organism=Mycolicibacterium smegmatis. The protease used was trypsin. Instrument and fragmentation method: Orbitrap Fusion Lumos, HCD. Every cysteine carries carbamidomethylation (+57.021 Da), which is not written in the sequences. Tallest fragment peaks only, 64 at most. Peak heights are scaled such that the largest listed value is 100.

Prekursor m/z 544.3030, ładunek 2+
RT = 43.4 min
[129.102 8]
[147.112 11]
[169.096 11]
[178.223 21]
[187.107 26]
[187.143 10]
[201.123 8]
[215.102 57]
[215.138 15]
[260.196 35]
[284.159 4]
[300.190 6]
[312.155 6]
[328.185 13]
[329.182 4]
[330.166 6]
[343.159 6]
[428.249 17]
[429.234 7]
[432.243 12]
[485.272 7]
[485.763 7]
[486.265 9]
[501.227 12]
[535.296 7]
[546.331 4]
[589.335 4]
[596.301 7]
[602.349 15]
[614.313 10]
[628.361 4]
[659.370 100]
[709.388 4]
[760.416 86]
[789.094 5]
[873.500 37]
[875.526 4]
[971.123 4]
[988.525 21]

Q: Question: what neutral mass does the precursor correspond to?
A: 1086.591 Da, where the mass equals 2 times (m/z − 1.00728).

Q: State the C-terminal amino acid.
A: Lysine, symbol K.

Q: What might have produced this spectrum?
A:
1) VDLTGGLGDIK (99%)

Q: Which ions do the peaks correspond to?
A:
- 147.112: y1
- 260.196: y2
- 432.243: y4
- 602.349: y6
- 659.370: y7
- 760.416: y8
- 873.500: y9
- 988.525: y10
- 215.102: b2
- 328.185: b3
- 429.234: b4
- 129.102: y1-H2O
- 428.249: y9-H2O^2
- 485.763: y10-H2O^2
- 187.107: a2
- 300.190: a3
- 535.296: parent-H2O^2
- 187.143: internal LT-CO
- 215.138: internal LT
- 312.155: internal DLT-H2O
- 329.182: internal LTGG
- 330.166: internal DLT
- 343.159: internal GLGD